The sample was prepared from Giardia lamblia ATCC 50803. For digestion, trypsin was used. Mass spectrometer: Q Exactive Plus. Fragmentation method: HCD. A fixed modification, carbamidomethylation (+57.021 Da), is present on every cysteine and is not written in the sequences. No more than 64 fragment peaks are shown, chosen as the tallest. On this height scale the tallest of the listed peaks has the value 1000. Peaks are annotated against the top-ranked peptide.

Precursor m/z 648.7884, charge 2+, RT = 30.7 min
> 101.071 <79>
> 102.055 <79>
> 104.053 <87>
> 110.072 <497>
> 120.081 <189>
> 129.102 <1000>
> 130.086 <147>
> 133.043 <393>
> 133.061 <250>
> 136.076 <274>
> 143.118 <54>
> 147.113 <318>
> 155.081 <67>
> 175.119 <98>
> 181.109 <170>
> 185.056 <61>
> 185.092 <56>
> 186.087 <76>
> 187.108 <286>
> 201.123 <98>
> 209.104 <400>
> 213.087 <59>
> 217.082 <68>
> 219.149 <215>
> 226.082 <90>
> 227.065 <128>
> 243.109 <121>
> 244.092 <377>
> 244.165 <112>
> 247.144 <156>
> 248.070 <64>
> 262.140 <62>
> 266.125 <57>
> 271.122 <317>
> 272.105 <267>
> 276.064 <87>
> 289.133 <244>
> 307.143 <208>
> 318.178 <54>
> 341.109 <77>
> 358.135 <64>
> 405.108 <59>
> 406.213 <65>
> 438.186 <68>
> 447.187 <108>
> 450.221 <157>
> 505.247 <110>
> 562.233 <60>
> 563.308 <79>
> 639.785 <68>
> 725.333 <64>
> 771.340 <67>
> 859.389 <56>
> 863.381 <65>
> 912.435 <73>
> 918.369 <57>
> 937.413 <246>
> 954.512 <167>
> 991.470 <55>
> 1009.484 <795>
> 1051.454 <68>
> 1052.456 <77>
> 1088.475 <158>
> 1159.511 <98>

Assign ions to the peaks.
147.113 is y1 +K, 307.143 is y2 +C, 438.186 is y3 +M, 918.369 is y7, 1088.475 is y9 +GI, 1159.511 is y10 +A, 209.104 is b2 +HA, 266.125 is b3 +G, 859.389 is b8, 129.102 is y1-H2O, 130.086 is y1-NH3, 289.133 is y2-H2O, 181.109 is a2, 639.785 is precursor-H2O++, 102.055 is imm E, 104.053 is imm M, 110.072 is imm H, 133.043 is imm C(cam), 136.076 is imm Y

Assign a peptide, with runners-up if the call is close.
HAGITESYMCK, probability 0.99

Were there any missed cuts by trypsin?
Missed sites: 0.

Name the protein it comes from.
CCT-beta (GL50803_0011397, A8BH31, Giardia intestinalis), residues 486 to 496.